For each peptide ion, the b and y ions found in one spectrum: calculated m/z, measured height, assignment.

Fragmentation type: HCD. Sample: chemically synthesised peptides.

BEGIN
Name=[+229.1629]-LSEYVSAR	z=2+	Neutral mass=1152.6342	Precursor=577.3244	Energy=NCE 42
175.119,100 y1
246.156,11 y2
333.188,10 y3
343.254,22 b1
430.286,14 b2
432.257,7 y4
559.329,72 b3
595.320,22 y5
722.392,47 b4
724.362,4 y6
811.394,18 y7
821.461,12 b5
908.493,7 b6
END

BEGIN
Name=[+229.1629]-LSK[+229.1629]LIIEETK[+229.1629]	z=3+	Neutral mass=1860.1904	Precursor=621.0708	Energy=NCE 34
343.254,13 b1
376.276,13 y1
394.276,16 b3²⁺
430.286,3 b2
450.818,49 b4²⁺
477.323,22 y2
507.360,100 b5²⁺
563.902,48 b6²⁺
606.366,25 y3
628.423,34 b7²⁺
692.944,16 b8²⁺
716.463,3 y8²⁺
735.409,26 y4
743.468,6 b9²⁺
759.979,13 y9²⁺
848.493,23 y5
900.628,2 b4
961.577,6 y6
1013.712,2 b5
1074.661,2 y7
1255.839,1 b7
END

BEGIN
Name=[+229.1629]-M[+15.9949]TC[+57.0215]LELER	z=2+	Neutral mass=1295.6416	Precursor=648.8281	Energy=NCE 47
175.119,100 y1
304.162,10 y2
377.206,3 b1
417.246,26 y3
478.253,2 b2
546.288,22 y4
638.284,4 b3
659.372,23 y5
751.368,2 b4
819.403,35 y6
880.411,2 b5
920.451,10 y7
END

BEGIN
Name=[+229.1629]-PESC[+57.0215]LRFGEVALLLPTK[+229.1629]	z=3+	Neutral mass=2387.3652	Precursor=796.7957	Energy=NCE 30
287.692,14 y3²⁺
344.234,3 y4²⁺
376.276,17 y1
456.266,6 b2
477.323,6 y2
486.760,5 b6²⁺
574.376,100 y3
653.327,11 b9²⁺
687.460,24 y4
702.861,4 b10²⁺
738.379,15 b11²⁺
794.921,26 b12²⁺
800.544,9 y5
816.412,1 b5
851.463,50 b13²⁺
908.005,60 b14²⁺
913.628,2 y6
956.532,2 b15²⁺
967.061,5 y15²⁺
984.665,3 y7
1007.056,5 b16²⁺
1031.582,3 y16²⁺
1083.734,3 y8
1119.582,6 b7
1475.751,1 b11
1588.835,1 b12
1701.920,2 b13
1815.004,3 b14
END

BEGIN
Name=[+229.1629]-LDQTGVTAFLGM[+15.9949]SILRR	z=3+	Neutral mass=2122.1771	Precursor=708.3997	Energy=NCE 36
166.114,1 y2²⁺
175.119,100 y1
222.656,2 y3²⁺
279.198,16 y4²⁺
322.714,16 y5²⁺
331.220,4 y2
343.254,32 b1
396.231,2 y6²⁺
424.742,6 y7²⁺
444.304,5 y3
458.281,72 b2
481.284,5 y8²⁺
554.818,4 y9²⁺
557.388,4 y4
586.340,26 b3
590.337,4 y10²⁺
640.861,4 y11²⁺
644.420,11 y5
690.395,5 y12²⁺
718.906,5 y13²⁺
744.409,100 b5
769.430,10 y14²⁺
833.459,27 y15²⁺
843.477,63 b6
848.477,11 y7
890.972,12 y16²⁺
944.525,62 b7
961.561,7 y8
975.040,21 b16²⁺
1015.562,72 b8
1108.630,4 y9
1162.631,54 b9
1275.715,9 b10
1332.736,5 b11
END

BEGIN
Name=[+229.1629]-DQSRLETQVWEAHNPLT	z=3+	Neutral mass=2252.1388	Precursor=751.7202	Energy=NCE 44
120.066,2 y1
233.150,9 y2
330.202,7 y3
345.197,40 b1
358.698,7 b4²⁺
473.256,7 b2
479.761,13 b6²⁺
530.285,9 b7²⁺
560.288,3 b3
581.304,3 y5
594.315,100 b8²⁺
643.849,60 b9²⁺
716.389,4 b4
736.888,32 b10²⁺
801.410,54 b11²⁺
836.928,10 b12²⁺
958.516,5 b6
1059.563,4 b7
1187.622,10 b8
1286.690,9 b9
END

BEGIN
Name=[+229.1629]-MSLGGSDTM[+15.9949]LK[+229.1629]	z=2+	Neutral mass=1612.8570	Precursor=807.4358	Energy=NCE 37
361.211,74 b1
376.276,82 y1
448.243,82 b2
489.360,38 y2
561.327,46 b3
618.348,30 b4
636.395,3 y3
675.370,20 b5
737.443,16 y4
762.402,15 b6
852.470,3 y5
877.429,100 b7
939.502,3 y6
978.476,30 b8
996.523,4 y7
1053.545,10 y8
1125.512,6 b9
1166.629,3 y9
1238.596,6 b10
1253.661,7 y10
END

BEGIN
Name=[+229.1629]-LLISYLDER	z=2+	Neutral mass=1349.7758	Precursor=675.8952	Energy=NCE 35
175.119,17 y1
304.162,100 y2
343.254,34 b1
419.188,2 y3
456.338,29 b2
532.273,3 y4
569.422,9 b3
656.454,8 b4
782.368,6 y6
819.518,14 b5
895.452,12 y7
932.602,3 b6
1008.536,13 y8
1047.629,22 b7
1176.671,2 b8
END

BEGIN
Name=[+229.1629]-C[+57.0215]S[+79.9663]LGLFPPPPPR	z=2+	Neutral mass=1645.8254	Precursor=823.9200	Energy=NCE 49
175.119,100 y1
272.172,40 y2
369.224,64 y3
390.201,97 b1
466.277,91 y4
563.330,83 y5
629.323,88 y11²⁺
660.383,60 y6
727.305,26 b4
840.389,30 b5
987.457,16 b6
END

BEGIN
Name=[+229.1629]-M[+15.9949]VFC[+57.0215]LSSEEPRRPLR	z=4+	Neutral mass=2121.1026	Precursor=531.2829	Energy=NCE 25
265.508,20 y6³⁺
308.523,7 y7³⁺
397.759,7 y6²⁺
409.558,13 y10³⁺
447.253,7 y11³⁺
476.274,33 b2
500.596,13 y12³⁺
570.318,27 y9²⁺
613.834,100 y10²⁺
623.342,27 b3
670.376,60 y11²⁺
750.391,40 y12²⁺
783.373,20 b4
END

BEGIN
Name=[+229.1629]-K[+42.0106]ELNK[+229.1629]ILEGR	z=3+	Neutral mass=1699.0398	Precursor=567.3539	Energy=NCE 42
175.119,29 y1
232.140,100 y2
265.163,2 b2²⁺
361.183,9 y3
400.276,27 b1
472.808,5 y6²⁺
474.267,14 y4
529.318,33 b2
529.830,6 y7²⁺
557.355,77 b5²⁺
586.372,14 y8²⁺
587.351,11 y5
613.897,36 b6²⁺
642.402,13 b3
650.893,14 y9²⁺
670.439,18 b7²⁺
734.961,15 b8²⁺
756.445,15 b4
763.471,20 b9²⁺
944.609,2 y6
1058.652,3 y7
1300.779,4 y9
END

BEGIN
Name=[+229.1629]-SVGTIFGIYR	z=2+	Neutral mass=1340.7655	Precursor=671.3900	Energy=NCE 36
175.119,46 y1
317.202,32 b1
338.182,8 y2
416.271,16 b2
451.266,1 y3
473.292,9 b3
508.288,9 y4
574.340,44 b4
655.356,14 y5
687.424,61 b5
768.440,10 y6
834.492,27 b6
869.488,9 y7
891.514,100 b7
926.509,43 y8
1004.598,32 b8
1025.578,33 y9
1167.661,16 b9
END